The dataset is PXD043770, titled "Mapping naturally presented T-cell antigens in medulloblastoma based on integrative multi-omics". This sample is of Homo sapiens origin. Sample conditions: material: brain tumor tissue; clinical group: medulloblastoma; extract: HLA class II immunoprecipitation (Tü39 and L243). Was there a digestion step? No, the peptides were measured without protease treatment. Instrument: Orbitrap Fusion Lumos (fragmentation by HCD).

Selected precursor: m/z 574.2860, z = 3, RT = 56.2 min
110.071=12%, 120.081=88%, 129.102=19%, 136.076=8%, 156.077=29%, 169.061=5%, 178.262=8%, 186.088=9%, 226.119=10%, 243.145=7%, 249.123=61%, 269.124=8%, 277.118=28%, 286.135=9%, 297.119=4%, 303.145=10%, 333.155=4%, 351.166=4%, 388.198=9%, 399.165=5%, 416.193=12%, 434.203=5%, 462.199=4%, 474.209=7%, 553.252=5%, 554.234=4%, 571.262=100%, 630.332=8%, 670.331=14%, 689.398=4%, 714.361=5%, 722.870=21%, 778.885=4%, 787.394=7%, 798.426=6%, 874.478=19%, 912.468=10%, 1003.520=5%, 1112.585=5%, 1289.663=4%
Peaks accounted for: 156.077 is y1 | 303.145 is y2 | 474.209 is y4 | 571.262 is y5 | 286.135 is y5^2+ | 670.331 is y6 | 798.426 is y7 | 912.468 is y8 | 1112.585 is y10 | 630.332 is y11^2+ | 722.870 is y13^2+ | 787.394 is y14^2+ | 277.118 is b2 | 462.199 is b4 | 554.234 is y5-17 | 714.361 is y13-17^2+ | 778.885 is y14-17^2+ | 249.123 is a2 | 434.203 is a4 | 186.088 is int GQ | 243.145 is int NK | 269.124 is int PGN | 333.155 is int GQF | 416.193 is int PGNF | 110.071 is immonium H | 120.081 is immonium F
Top hit: FEGQFSINKVPGNFH [99%]
Precursor mass error: -0.4 ppm
Share of listed intensity explained: 81%
Backbone bonds with an ion: 11 of 14
From protein: Endoplasmic reticulum-Golgi intermediate compartment protein 1 (ERGIC1, Q969X5)
Residues: 117-131
Organism: Homo sapiens
Residues the ladder does not order: G3-Q4, S6-I7, G12-N13